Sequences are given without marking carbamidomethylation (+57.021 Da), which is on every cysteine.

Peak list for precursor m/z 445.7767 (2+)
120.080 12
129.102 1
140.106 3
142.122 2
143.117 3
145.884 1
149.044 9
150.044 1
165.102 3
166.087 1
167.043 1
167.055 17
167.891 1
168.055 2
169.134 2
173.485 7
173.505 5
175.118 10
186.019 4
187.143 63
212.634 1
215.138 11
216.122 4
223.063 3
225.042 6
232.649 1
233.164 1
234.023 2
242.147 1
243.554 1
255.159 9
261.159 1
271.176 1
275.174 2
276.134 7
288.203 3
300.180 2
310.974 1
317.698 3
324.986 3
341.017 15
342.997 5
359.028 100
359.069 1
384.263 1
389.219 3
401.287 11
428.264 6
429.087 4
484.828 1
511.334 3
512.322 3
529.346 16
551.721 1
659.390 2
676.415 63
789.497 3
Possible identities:
* TLFQLLR	almost certain
Calculated monoisotopic mass: 889.5385 Da; Intensity explained: 48%; Backbone bonds with an ion: 6 of 6; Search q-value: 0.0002; Precursor neutral mass: 889.539 Da; Stretches of unproven order: none
Assignments:
120.080 12 Imm-F
129.102 1 ?
140.106 3 ?
142.122 2 ?
143.117 3 ?
145.884 1 ?
149.044 9 ?
150.044 1 ?
165.102 3 ?
166.087 1 ?
167.043 1 ?
167.055 17 ?
167.891 1 ?
168.055 2 ?
169.134 2 ?
173.485 7 ?
173.505 5 ?
175.118 10 y1
186.019 4 ?
187.143 63 a2
212.634 1 ?
215.138 11 b2
216.122 4 ?
223.063 3 ?
225.042 6 ?
232.649 1 ?
233.164 1 internal LF-CO
234.023 2 ?
242.147 1 ?
243.554 1 ?
255.159 9 ?
261.159 1 internal LF
271.176 1 y2-NH3
275.174 2 ?
276.134 7 internal FQ
288.203 3 y2
300.180 2 ?
310.974 1 ?
317.698 3 ?
324.986 3 ?
341.017 15 ?
342.997 5 ?
359.028 100 ?
359.069 1 ?
384.263 1 y3-NH3
389.219 3 internal LFQ
401.287 11 y3
428.264 6 ?
429.087 4 ?
484.828 1 ?
511.334 3 y4-H2O
512.322 3 y4-NH3
529.346 16 y4
551.721 1 ?
659.390 2 y5-NH3
676.415 63 y5
789.497 3 y6

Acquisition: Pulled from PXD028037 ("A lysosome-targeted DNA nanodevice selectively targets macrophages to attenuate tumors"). Species sampled: Mus musculus. Digestion: trypsin. The peptide ions were fragmented by HCD; the mass spectrometer was Orbitrap Fusion Lumos.